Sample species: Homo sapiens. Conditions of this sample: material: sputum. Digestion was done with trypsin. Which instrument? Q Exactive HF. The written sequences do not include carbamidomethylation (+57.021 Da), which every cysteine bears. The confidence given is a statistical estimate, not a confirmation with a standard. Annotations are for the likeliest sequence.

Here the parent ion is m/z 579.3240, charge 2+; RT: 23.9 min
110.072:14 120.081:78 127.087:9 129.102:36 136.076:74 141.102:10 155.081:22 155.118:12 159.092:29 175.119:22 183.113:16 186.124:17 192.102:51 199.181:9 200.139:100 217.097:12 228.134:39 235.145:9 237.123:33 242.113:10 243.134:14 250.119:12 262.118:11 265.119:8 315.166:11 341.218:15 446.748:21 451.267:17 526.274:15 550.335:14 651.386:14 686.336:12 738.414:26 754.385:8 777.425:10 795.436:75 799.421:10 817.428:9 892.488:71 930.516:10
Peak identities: 817.43 -> y7, 930.52 -> y8, 228.13 -> b2, 341.22 -> b3, 243.13 -> y2-H2O, 686.34 -> y6-H2O, 799.42 -> y7-H2O, 200.14 -> a2, 315.17 -> int. EGK
First choice: NIILEEGKEI, 0.55